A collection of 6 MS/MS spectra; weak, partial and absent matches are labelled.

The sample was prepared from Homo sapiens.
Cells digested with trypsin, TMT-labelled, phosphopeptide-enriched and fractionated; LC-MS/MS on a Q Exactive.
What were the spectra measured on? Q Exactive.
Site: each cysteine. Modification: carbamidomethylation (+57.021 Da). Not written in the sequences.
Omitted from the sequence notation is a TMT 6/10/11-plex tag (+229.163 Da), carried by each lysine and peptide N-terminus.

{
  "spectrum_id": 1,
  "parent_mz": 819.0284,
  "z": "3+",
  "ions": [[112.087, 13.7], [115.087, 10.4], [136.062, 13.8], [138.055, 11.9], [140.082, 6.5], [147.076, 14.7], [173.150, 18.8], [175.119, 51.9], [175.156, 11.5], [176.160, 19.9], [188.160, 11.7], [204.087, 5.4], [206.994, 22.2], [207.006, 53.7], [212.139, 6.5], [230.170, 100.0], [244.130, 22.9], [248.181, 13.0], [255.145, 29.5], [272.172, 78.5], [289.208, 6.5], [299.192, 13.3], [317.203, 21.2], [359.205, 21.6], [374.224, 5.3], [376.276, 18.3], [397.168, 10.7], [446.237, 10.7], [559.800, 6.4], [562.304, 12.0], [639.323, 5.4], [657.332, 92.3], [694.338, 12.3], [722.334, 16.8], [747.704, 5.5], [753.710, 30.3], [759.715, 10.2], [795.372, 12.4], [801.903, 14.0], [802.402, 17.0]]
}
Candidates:
* SGTSCPSSKNS(ph)S(ph)PNSSPR (prob. 30%)
* SGTSCPS(ph)SKNSS(ph)PNSSPR (prob. 30%)
* SGTSCPSS(ph)KNSS(ph)PNSSPR (prob. 25%)
* another sequence or form (prob. 15%)
Ions assigned under the best match:
- 175.12: y1+
- 272.17: y2+
- 359.21: y3+
- 446.24: y4+
- 657.33: y6+
- 317.20: b1+
- 374.22: b2+
- 562.30: b4+
- 722.33: b5+
- 255.15: y2-NH3+
- 639.32: y6-H2O+
- 289.21: a1+
- 694.34: a5+
- 112.09: Imm-R-NH3
- 230.17: intact tag

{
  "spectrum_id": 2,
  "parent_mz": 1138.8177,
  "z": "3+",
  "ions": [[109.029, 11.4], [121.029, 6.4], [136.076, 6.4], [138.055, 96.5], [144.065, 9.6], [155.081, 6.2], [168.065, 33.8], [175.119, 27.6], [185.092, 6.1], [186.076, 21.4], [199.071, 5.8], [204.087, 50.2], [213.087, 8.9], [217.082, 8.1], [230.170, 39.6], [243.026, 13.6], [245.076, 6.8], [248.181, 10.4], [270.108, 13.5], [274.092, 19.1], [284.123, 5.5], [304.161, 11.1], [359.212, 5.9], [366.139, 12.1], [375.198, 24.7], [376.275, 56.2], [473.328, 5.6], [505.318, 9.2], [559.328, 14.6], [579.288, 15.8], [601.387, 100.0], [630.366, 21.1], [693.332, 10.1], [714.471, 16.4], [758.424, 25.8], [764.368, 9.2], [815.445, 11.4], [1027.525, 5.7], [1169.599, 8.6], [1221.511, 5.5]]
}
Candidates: not identified

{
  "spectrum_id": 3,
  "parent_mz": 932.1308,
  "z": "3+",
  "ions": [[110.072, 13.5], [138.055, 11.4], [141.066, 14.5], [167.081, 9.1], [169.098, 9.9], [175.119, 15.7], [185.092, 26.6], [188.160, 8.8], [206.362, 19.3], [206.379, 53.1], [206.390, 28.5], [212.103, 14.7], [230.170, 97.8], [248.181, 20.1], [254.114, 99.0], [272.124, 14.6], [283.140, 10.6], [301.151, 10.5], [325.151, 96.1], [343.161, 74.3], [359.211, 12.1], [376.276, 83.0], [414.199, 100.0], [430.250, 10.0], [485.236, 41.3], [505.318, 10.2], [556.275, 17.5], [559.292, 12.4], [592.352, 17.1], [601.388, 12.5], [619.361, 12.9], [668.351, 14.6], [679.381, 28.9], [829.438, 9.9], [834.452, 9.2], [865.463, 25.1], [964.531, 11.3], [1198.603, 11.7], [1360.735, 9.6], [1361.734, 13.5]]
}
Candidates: none found

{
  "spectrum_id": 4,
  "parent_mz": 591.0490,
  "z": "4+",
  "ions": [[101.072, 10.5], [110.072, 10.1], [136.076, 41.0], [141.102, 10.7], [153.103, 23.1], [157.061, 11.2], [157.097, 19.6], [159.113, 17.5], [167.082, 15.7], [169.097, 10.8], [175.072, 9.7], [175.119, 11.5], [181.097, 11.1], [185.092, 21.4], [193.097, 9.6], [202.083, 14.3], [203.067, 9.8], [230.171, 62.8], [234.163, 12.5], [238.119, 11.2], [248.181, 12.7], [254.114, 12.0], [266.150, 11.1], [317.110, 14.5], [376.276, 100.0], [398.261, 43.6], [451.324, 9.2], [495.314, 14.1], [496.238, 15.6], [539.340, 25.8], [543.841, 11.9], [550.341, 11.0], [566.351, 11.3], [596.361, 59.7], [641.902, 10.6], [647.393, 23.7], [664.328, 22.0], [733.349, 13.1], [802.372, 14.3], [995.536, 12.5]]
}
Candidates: none found

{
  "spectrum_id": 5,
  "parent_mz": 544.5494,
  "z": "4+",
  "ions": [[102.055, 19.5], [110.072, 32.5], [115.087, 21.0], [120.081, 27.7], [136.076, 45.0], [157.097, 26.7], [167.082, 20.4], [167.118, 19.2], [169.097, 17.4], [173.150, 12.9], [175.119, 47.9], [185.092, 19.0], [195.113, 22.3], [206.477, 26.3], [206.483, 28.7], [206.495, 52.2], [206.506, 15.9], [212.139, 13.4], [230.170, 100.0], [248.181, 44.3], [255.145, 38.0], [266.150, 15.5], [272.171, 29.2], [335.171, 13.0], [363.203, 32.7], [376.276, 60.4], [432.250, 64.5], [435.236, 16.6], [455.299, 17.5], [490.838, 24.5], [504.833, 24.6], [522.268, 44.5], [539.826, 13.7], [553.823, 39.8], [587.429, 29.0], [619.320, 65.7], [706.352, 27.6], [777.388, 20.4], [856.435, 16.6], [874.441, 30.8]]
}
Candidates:
* KPS(ph)VGVPPPASPSYPR as its M+1 isotope (prob. 99%)
Ions assigned:
- 175.12: y1+
- 272.17: y2+
- 435.24: y3+
- 522.27: y4+
- 619.32: y5+
- 706.35: y6+
- 777.39: y7+
- 874.44: y8+
- 587.43: b1+
- 553.82: b6++
- 255.15: y2-NH3+
- 856.44: y8-H2O+
- 455.30: b5-H3PO4++
- 504.83: b6-H3PO4++
- 266.15: internal PPA
- 363.20: internal PPPA
- 136.08: Imm-Y
- 230.17: intact tag

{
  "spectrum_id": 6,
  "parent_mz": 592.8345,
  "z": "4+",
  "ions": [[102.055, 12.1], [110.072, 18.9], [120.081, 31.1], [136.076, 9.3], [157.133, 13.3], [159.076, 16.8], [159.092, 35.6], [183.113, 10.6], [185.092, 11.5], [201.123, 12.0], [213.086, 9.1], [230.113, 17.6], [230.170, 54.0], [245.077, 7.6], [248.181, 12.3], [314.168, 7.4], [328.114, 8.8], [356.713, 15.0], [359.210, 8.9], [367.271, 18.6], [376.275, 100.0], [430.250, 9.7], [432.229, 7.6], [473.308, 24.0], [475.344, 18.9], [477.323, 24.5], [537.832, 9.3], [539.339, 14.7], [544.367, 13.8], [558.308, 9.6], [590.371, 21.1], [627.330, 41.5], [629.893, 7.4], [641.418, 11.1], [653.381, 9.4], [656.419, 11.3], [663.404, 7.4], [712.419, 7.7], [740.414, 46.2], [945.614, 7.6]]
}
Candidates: unidentified